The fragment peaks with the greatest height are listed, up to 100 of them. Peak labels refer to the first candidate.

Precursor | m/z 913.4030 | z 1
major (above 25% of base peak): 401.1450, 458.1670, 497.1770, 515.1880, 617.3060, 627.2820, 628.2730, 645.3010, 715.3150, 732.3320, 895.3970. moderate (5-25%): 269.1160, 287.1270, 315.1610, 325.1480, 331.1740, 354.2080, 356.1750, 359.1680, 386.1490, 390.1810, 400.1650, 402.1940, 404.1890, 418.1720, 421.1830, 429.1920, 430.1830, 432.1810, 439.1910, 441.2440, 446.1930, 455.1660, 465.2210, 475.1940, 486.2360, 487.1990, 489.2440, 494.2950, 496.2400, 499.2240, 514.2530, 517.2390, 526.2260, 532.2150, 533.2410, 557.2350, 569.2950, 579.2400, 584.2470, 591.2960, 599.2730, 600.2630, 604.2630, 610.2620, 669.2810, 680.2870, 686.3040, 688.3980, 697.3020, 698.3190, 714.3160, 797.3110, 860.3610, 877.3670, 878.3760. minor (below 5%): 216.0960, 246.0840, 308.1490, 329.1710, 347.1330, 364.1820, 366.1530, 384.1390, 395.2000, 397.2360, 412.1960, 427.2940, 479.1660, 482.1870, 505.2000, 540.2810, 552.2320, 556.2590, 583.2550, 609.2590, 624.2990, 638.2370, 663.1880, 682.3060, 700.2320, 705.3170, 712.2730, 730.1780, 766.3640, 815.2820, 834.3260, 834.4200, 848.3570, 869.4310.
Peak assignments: [(515.1880, "b6-NH3"), (627.2820, "y6"), (895.3970, "parent-H2O"), (617.3060, "a7"), (401.1450, "b4-NH3"), (645.3010, "b7"), (458.1670, "b5-NH3"), (715.3150, "b8-NH3"), (628.2730, "b7-NH3"), (732.3320, "b8"), (714.3160, "b8-H2O"), (315.1610, "internal GGLS"), (475.1940, "b5"), (496.2400, "y5"), (269.1160, "y2"), (287.1270, "b3"), (418.1720, "b4"), (400.1650, "b4-H2O"), (532.2150, "b6"), (698.3190, "y7"), (680.2870, "y7-H2O"), (359.1680, "internal MGGL"), (390.1810, "a4"), (364.1820, "y3-H2O"), (347.1330, "internal SAMG"), (216.0960, "b2"), (609.2590, "y6-H2O")]
Matches:
- QSAMGGLSY: near certain, 99%
Chemical formula: C38H60N10O14S; Precursor mass error: -5.9 ppm; Backbone bonds with an ion: 7 of 8; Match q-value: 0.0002; Protein match: AT-rich interactive domain-containing protein 1A (ARID1A, O14497); Position in protein: 439-447; Protein's organism: Homo sapiens; Observed mass: 912.396 Da; Residues the ladder does not order: Q1-S2

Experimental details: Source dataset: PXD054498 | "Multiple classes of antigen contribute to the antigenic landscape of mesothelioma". In terms of species, the sample is from Homo sapiens. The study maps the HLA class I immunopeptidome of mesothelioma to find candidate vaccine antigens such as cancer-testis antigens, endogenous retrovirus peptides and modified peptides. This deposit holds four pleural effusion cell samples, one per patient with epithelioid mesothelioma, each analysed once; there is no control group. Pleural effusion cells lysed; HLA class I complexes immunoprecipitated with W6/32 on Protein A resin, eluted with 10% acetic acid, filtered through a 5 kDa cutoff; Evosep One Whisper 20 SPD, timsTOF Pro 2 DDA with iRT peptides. Sample conditions: material: pleural effusion cells; clinical group: epithelioid malignant pleural mesothelioma; extract: HLA class I peptides (W6/32 immunoprecipitation). Undigested sample; no protease applied. Instrument = Bruker Daltonics timsTOF series.